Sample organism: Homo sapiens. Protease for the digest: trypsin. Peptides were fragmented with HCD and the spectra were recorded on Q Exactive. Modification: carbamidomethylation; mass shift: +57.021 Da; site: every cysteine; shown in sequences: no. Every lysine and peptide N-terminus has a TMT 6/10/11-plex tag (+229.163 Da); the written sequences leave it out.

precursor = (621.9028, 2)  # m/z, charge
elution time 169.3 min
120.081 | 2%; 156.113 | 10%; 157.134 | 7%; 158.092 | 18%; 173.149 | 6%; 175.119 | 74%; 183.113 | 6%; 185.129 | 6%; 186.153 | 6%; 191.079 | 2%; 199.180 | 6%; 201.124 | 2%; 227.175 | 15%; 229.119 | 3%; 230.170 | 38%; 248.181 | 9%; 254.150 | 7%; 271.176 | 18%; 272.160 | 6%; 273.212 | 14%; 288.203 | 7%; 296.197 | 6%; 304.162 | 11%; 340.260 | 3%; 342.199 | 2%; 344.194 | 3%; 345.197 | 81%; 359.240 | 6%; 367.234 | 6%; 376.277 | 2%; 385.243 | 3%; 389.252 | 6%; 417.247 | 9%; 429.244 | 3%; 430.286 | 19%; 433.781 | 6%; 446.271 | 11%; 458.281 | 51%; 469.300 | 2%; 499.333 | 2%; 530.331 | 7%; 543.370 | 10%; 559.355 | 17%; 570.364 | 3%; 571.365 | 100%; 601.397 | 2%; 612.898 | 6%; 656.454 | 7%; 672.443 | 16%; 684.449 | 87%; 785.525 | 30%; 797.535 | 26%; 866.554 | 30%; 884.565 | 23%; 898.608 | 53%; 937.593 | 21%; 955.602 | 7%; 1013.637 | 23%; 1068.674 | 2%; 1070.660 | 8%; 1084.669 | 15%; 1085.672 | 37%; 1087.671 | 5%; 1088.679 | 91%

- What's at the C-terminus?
  R (arginine).

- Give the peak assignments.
  175.119: y1
288.203: y2
359.240: y3
446.271: y4
559.355: y5
672.443: y6
785.525: y7
898.608: y8
345.197: b1
458.281: b2
571.365: b3
684.449: b4
797.535: b5
884.565: b6
955.602: b7
158.092: y1-NH3
271.176: y2-NH3
429.244: y4-NH3
866.554: b6-H2O
937.593: b7-H2O
430.286: a2
543.370: a3
656.454: a4
612.898: prec-H2O 2+
157.134: internal-AL-CO
183.113: internal-LS-H2O
185.129: internal-AL
199.180: internal-IL-CO
201.124: internal-LS
227.175: internal-IL
254.150: internal-LSA-H2O
272.160: internal-LSA
340.260: internal-ILI
385.243: internal-ILSA
230.170: tag ion

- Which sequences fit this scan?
  DILILSALR 99%